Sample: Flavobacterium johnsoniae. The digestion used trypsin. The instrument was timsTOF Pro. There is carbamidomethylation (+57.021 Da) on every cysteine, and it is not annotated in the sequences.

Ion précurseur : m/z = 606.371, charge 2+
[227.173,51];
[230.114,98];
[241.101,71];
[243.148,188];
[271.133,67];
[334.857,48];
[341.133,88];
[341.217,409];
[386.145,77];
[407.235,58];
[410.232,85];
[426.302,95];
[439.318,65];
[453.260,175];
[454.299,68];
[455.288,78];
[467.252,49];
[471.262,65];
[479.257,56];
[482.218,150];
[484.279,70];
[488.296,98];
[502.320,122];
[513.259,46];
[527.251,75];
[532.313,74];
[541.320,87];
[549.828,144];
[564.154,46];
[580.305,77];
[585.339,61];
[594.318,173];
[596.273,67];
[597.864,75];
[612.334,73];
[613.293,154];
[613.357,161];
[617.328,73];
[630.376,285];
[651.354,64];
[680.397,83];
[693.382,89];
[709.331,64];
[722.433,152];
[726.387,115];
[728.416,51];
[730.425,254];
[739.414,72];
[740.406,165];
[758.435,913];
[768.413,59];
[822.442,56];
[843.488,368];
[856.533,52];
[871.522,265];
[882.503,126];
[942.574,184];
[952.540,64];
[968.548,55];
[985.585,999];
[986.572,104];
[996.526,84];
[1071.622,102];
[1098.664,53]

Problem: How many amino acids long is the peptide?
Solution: It has 10 residues.

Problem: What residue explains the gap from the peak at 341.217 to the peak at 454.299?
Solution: Subtraction gives 113.082, which matches the residue mass of leucine or isoleucine (L/I) (113.084).

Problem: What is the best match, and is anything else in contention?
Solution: ILNIQQELLK
ID confidence: firm, 99%
Competing matches: n/a

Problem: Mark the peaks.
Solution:
m/z 227.173: b2
m/z 341.217: b3
m/z 426.302: a4
m/z 454.299: b4
m/z 484.279: y8-H2O++
m/z 502.320: y4
m/z 541.320: y9-NH3++
m/z 549.828: y9++
m/z 597.864: precursor-NH3++
m/z 613.357: y5-NH3
m/z 630.376: y5
m/z 693.382: b6-NH3
m/z 758.435: y6
m/z 822.442: b7-NH3
m/z 871.522: y7
m/z 952.540: b8
m/z 968.548: y8-NH3
m/z 1098.664: y9

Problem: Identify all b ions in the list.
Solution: b2, b3, b4 and b8.

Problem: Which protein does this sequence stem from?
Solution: Glutamyl-tRNA synthetase (BKM63_06055, A0A1J7BUQ5), residues 1057 to 1066 (not unique: other genes encoding it, 1).

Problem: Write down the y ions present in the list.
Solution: y4, y5, y6, y7 and y9.

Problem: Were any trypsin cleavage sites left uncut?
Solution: There are none.